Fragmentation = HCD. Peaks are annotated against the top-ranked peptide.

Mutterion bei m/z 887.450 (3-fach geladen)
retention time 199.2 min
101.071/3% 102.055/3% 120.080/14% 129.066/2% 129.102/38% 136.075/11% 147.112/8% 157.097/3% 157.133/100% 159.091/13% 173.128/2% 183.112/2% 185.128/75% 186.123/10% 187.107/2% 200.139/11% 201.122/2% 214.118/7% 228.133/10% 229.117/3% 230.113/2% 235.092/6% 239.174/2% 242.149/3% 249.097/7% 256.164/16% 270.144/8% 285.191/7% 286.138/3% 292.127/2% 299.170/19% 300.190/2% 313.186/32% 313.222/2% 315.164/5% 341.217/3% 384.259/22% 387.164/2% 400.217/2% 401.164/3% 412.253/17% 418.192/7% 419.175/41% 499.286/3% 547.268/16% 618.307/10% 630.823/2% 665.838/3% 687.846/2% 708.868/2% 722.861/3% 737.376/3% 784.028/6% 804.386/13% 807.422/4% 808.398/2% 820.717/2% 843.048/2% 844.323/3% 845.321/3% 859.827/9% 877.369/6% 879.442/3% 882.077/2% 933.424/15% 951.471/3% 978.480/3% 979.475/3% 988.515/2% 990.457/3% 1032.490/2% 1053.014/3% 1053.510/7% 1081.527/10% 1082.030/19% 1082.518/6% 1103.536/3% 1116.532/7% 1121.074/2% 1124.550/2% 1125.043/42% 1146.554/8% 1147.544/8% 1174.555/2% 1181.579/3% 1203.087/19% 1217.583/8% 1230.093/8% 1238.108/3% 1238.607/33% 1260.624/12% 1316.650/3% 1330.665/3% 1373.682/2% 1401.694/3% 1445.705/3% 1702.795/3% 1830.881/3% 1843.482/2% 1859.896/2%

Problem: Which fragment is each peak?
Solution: 101.071 int. AG-CO; 102.055 E immonium; 120.080 F immonium; 129.066 int. AG; 129.102 int. GV-CO; 136.075 Y immonium; 157.097 int. GV; 157.133 a2; 159.091 W immonium; 185.128 b2; 186.123 int. NV-CO; 187.107 int. VS; 200.139 int. AK; 201.122 int. VE-CO; 214.118 int. NV; 228.133 int. LN; 229.117 int. VE; 235.092 y2; 242.149 int. IAG; 256.164 b3; 285.191 a4; 286.138 int. PST; 292.127 int. SGF; 313.186 b4; 315.164 int. AGVS; 341.217 int. ILN; 384.259 a5; 387.164 int. EWA; 401.164 y4-H2O; 412.253 b5; 419.175 y4; 499.286 b6; 547.268 y5; 618.307 y6; 804.386 y7; 933.424 y8; 979.475 y17^2; 1032.490 y9; 1053.014 y18^2; 1081.527 y19^2; 1082.030 y19^2 isotope; 1116.532 y20-NH3^2; 1125.043 y20^2; 1203.087 y22^2; 1230.093 y23-NH3^2; 1238.607 y23^2; 1330.665 parent^2

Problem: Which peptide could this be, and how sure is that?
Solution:
1) AIAGVSGFGYDHLILNVEWAKPSTN(+0.98), 99%

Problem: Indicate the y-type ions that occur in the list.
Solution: y2, y4, y5, y6, y7, y8, y9, y17, y18, y19, y20, y22 and y23.

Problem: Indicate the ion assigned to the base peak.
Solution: Ion: a2. m/z: 157.133. Corresponds to the first 2 residues (AI), charge 1+, minus CO.